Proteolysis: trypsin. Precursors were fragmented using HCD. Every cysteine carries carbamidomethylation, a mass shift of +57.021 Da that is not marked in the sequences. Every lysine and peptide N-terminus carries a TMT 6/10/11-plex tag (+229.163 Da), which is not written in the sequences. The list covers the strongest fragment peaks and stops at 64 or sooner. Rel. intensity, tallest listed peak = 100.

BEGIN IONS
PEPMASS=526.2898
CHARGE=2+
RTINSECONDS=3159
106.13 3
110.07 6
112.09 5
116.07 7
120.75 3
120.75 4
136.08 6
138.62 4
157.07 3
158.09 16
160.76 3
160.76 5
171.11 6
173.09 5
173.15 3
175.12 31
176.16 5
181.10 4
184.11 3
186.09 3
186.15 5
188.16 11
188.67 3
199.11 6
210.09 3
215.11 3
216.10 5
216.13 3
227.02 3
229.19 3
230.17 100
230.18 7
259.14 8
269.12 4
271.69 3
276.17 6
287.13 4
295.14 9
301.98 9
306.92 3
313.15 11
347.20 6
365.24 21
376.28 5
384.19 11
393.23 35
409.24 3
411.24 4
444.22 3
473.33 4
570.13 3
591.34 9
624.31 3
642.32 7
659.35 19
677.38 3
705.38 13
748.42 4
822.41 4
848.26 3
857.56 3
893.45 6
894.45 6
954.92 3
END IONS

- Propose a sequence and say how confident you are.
  YPTNATR (probable)

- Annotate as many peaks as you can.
  112.09: imm R-NH3 | 136.08: imm Y | 158.09: y1-NH3 | 175.12: y1 | 230.17: whole tag | 259.14: y2-NH3 | 269.12: internal TNA-H2O | 276.17: y2 | 287.13: internal TNA | 295.14: internal PTN-H2O | 313.15: internal PTN | 347.20: y3 | 365.24: a1 | 384.19: internal PTNA | 393.23: b1 | 444.22: y4-NH3 | 591.34: b3 | 642.32: y6-NH3 | 659.35: y6 | 677.38: a4 | 705.38: b4

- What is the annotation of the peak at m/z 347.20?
  mz=347.20; ion=y3; description=the last 3 residues (ATR), charge 1+